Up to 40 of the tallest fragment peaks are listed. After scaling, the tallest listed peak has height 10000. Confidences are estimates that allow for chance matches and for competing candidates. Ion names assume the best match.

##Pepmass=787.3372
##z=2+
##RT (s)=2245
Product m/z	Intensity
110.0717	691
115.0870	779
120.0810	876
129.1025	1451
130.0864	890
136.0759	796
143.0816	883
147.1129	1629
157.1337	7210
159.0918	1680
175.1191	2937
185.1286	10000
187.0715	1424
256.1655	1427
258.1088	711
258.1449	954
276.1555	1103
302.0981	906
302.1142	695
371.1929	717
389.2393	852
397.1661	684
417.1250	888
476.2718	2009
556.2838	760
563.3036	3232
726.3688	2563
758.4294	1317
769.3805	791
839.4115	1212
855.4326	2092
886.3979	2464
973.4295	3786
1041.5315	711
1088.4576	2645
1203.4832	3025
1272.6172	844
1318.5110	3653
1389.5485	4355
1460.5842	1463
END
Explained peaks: [(115.0870, "int AA-CO"), (129.1025, "y(1)-H2O"), (130.0864, "y(1)-NH3"), (136.0759, "Imm-Y"), (143.0816, "int AA"), (147.1129, "y(1)"), (157.1337, "a(2)"), (185.1286, "b(2)"), (187.0715, "int AD"), (256.1655, "b(3)"), (258.1088, "int AAD"), (258.1449, "y(2)-H2O"), (276.1555, "y(2)"), (302.0981, "int ADD"), (371.1929, "b(4)"), (389.2393, "y(3)"), (417.1250, "int ADDD"), (476.2718, "y(4)"), (563.3036, "y(5)"), (726.3688, "y(6)"), (886.3979, "y(7)"), (973.4295, "y(8)"), (1088.4576, "y(9)"), (1203.4832, "y(10)"), (1318.5110, "y(11)"), (1389.5485, "y(12)"), (1460.5842, "y(13)")]
Possible sequences: {"LAADDDSC(cam)YSSLEK": "99%"}
Precursor error: -1.0 ppm | Intensity explained: 80% | Bond coverage: 13 of 13 | Taxon: Homo sapiens | Measured neutral mass: 1572.660 Da | Order taken from the database: none
Further peaks fit a co-eluting peptide: WDSGSSVGEITGHNK, charge 2, m/z 787.36; its peaks: b(2) 302.1142, y(5) 556.2838, y(8) 855.4326, y(10) 1041.5315, y(13) 1272.6172

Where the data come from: Sample origin: Homo sapiens. Recorded for this sample: material: kidney tissue; method: LC-MS/MS, Q Exactive HF. The experiment used HCD for fragmentation.